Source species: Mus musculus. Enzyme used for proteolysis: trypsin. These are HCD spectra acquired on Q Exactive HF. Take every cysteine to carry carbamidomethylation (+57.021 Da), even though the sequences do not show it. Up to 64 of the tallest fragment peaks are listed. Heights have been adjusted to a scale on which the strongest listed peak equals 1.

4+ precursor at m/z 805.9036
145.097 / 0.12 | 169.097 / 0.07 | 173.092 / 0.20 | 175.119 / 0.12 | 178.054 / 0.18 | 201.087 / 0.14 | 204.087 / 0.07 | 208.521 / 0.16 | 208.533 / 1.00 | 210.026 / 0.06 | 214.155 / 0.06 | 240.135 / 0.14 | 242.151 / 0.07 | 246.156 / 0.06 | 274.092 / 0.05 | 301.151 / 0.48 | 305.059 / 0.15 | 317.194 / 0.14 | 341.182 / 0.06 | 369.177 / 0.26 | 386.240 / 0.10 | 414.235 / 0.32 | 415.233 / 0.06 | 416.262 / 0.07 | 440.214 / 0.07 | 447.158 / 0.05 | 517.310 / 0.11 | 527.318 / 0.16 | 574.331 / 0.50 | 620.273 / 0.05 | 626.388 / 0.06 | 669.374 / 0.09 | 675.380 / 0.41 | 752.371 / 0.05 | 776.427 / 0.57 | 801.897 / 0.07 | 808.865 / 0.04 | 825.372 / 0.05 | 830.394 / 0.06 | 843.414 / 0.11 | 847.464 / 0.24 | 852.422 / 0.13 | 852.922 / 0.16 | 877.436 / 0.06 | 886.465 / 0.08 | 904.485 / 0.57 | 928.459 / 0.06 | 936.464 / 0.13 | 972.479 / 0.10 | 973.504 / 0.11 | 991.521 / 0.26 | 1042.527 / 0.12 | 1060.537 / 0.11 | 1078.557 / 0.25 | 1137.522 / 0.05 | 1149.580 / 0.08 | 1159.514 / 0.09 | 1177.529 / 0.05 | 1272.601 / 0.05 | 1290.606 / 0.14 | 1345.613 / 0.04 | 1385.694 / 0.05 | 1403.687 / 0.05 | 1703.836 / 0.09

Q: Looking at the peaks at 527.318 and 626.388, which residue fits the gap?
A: The peaks are 99.070 apart, matching valine (V) with residue mass 99.068.

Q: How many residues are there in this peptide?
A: Number of residues: 32.

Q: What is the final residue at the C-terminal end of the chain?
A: It is arginine (R).

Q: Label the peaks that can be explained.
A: a2 = 145.097, int PA = 169.097, b2 = 173.092, y1 = 175.119, int AE = 201.087, int QI-CO = 214.155, int PAA = 240.135, int QI = 242.151, y2 = 246.156, b3 = 301.151, y3 = 317.194, int TPAA = 341.182, int PAAE = 369.177, a4 = 386.240, b4 = 414.235, y9-H2O++ = 415.233, y4 = 416.262, int PAAEA = 440.214, y5 = 517.310, b5 = 527.318, y6 = 574.331, b6 = 626.388, y7 = 675.380, y8 = 776.427, b14++ = 801.897, b15-H2O++ = 843.414, y9 = 847.464, b15++ = 852.422, b15++ iso1 = 852.922, y10 = 904.485, b17++ = 936.464, y11-H2O = 973.504, y11 = 991.521, y12-H2O = 1060.537, y12 = 1078.557, y13 = 1149.580, y16-NH3 = 1403.687, b15 = 1703.836

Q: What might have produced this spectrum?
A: TAQIIVNNEHPQQETPAAEASSGATTGTVAAR (0.99)

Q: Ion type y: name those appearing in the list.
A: y1, y2, y3, y4, y5, y6, y7, y8, y9, y10, y11, y12 and y13.

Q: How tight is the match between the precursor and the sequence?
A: Referenced to the computed m/z of 805.9012, the error is +3.0 ppm.